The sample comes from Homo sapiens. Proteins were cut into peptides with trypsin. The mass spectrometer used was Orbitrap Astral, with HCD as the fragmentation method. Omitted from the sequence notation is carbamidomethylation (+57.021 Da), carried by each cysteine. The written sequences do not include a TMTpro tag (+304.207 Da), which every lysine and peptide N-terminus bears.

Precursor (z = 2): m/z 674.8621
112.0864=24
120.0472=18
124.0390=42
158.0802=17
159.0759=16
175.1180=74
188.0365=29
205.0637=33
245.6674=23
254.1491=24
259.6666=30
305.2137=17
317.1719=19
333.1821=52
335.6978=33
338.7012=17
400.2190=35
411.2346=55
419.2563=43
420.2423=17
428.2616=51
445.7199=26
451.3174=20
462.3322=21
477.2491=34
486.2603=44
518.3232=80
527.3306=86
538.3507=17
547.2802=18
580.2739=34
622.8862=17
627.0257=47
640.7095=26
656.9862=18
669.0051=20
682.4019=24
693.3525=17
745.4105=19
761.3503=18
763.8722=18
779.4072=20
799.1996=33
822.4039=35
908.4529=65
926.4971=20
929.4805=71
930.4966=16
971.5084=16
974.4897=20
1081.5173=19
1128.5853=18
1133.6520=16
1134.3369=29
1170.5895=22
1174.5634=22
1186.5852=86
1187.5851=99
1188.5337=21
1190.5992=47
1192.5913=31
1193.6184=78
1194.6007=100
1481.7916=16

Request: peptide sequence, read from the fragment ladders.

A precursor at m/z 674.8621 with charge 2+ means a neutral mass of 1347.710 Da.

The y-ion series, read from the C-terminus, with a start of 19.018 (water plus a proton):
y1 175.1180: +156.1002 = R
y 428.2616: +253.1436 = maybe P + R; order not shown
y 527.3306: +99.0690 = V
y 929.4805: +402.1499 = a gap of unknown composition
The last y ion falls 419.24 short of MH+, which corresponds to D with the terminal +304.21

b series | from N-terminus | start H+ (1.007):
b1 420.2423: +419.2350 = D with the terminal +304.21
b2 580.2739: +160.0316 = C(+57.02)
b3 693.3525: +113.0786 = L/I
b4 822.4039: +129.0514 = E

These steps get as far as DCLEV(253.1436 Da)R, leaving the gaps open. Mass does not tell L from I, so L stands for either.

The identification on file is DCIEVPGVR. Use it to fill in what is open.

- PGV: calculated 253.143, observed 253.1436
The whole peptide comes to 1347.714 Da, against 1347.710 measured.

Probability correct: 99%
Peak annotations: 175.1180 y1; 428.2616 y4; 527.3306 y5; 929.4805 y8; 420.2423 b1; 580.2739 b2; 693.3525 b3; 822.4039 b4; 411.2346 y4-17; 254.1491 internal-VPG; 112.0864 imm(R-17); 305.2137 whole tag